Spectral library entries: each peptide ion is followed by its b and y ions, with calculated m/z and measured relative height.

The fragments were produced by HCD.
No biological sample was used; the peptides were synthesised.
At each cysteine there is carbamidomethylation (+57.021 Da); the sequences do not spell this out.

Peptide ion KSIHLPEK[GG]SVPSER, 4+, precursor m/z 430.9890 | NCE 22
175.119	2	y1
233.642	1	b4++
244.627	33	y4++
290.184	5	b5++
378.880	1	b9+++
403.232	10	b7++
411.903	18	b10+++
444.254	1	b11+++
466.277	10	b4
488.246	100	y4
524.301	4	b8++
567.817	5	b9++
571.794	12	y9++
579.361	9	b5
587.315	1	y5
617.351	9	b10++
628.336	1	y10++

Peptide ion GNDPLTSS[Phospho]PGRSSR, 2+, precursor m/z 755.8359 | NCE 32
172.072	6	b2
175.119	13	y1
262.151	5	y2
287.099	11	b3
349.183	20	y3
384.151	9	b4
497.235	5	b5
505.284	4	y4
507.722	8	y9++
598.283	15	b6
612.790	100	y11++
659.358	74	y6
670.304	6	y12++
685.315	8	b7
826.357	7	y7
913.389	9	y8
1014.436	10	y9
1162.489	3	b11
1224.573	7	y11

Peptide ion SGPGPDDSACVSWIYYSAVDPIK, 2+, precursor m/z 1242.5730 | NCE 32
147.113	16	y1
260.197	6	y2
299.135	9	b4
357.250	100	y3
472.277	33	y4
571.345	12	y5
626.242	8	b7
642.382	17	y6
729.414	30	y7
892.477	29	y8
1043.410	12	b11
1055.541	60	y9
1093.509	11	y19++
1168.625	29	y10
1170.546	65	y21++
1316.521	4	b13
1354.704	24	y11
1429.605	8	b14
1441.736	58	y12
1540.805	17	y13
1700.835	17	y14
1771.872	13	y15
1858.904	16	y16

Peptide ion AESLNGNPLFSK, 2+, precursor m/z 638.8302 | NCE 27
147.113	11	y1
201.087	65	b2
234.145	34	y2
288.119	45	b3
381.213	30	y3
401.203	3	b4
438.732	5	y8++
494.297	3	y4
495.274	4	y9++
515.246	5	b5
538.790	10	y10++
572.267	2	b6
591.350	60	y5
603.312	38	y11++
686.310	3	b7
705.393	10	y6
762.414	55	y7
876.457	100	y8
896.447	2	b9
989.541	22	y9
1043.516	2	b10
1076.573	55	y10
1130.548	1	b11
1205.616	1	y11

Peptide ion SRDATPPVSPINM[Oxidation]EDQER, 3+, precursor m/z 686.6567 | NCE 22
175.119	2	y1
304.162	2	y2
314.656	6	b6++
363.182	16	b7++
412.166	1	y6++
412.717	12	b8++
432.220	2	y3
456.233	23	b9++
469.188	9	y7++
504.759	11	b10++
531.252	20	b5
547.247	3	y4
561.301	6	b11++
574.256	100	y9++
617.772	37	y10++
676.290	7	y5
691.840	6	b13++
756.362	2	b14++
764.359	18	y13++
823.325	6	y6
824.426	26	b8
911.458	46	b9
937.368	20	y7
942.426	1	b17++
1050.452	3	y8
1121.595	4	b11
1147.505	17	y9
1234.537	7	y10
1333.605	1	y11

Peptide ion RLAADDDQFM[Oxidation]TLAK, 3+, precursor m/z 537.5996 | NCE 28
147.113	47	y1
218.150	69	y2
264.150	6	b5++
270.192	18	b2
290.162	5	y5++
321.664	11	b6++
331.234	22	y3
341.230	59	b3
363.696	32	y6++
379.177	34	b7++
412.267	79	b4
427.726	8	y7++
432.282	54	y4
443.207	7	b8++
516.741	8	b9++
527.294	92	b5
579.317	80	y5
590.259	7	b10++
600.266	4	y10++
640.782	6	b11++
642.321	92	b6
726.385	100	y6
757.348	64	b7
854.444	14	y7
885.406	41	b8
969.471	3	y8
1032.474	7	b9
1280.558	1	b11

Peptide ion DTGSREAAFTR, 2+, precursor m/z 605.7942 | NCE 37
175.119	24	y1
217.082	4	b2
274.103	1	b3
276.167	3	y2
423.235	5	y3
494.272	7	y4
497.757	4	y9++
517.237	3	b5
548.281	100	y10++
565.309	16	y5
646.279	2	b6
694.352	15	y6
717.316	3	b7
788.353	11	b8
935.422	8	b9
1036.469	3	b10

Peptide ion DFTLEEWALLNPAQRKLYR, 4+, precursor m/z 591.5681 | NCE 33
175.119	8	y1
263.103	24	b2
338.182	1	y2
344.542	6	y8+++
364.150	13	b3
382.556	2	y9+++
420.251	1	y10+++
432.264	2	y6++
457.945	3	y11+++
467.783	2	y7++
477.234	1	b4
481.625	2	y12+++
516.309	62	y8++
543.651	2	y13+++
573.331	75	y9++
606.277	2	b5
629.873	100	y10++
686.415	88	y11++
721.933	89	y12++
735.320	3	b6
814.973	44	y13++
879.494	31	y14++
921.399	2	b7
944.015	37	y15++
992.436	3	b8

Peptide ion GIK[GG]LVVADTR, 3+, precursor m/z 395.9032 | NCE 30
171.113	7	b2
175.119	16	y1
276.167	73	y2
281.153	3	y5++
391.194	33	y3
413.251	24	b3
462.231	100	y4
526.335	24	b4
561.299	75	y5
625.403	22	b5
660.367	14	y6
724.472	2	b6
773.452	3	y7

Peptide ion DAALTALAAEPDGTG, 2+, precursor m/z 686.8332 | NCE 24
177.087	8	y2
187.071	8	b2
234.108	3	y3
258.108	34	b3
371.193	13	b4
446.188	100	y5
472.240	13	b5
543.277	30	b6
575.231	21	y6
646.268	9	y7
656.361	29	b7
717.305	31	y8
727.398	23	b8
798.436	17	b9
830.389	9	y9
901.426	4	y10
927.478	13	b10
1002.474	5	y11
1115.558	2	y12
1196.579	1	b13

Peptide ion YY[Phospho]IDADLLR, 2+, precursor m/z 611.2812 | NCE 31
175.119	18	y1
288.203	11	y2
401.287	21	y3
407.100	91	b2
516.314	11	y4
520.184	9	b3
587.351	39	y5
635.211	5	b4
702.378	60	y6
815.462	100	y7
1058.492	45	y8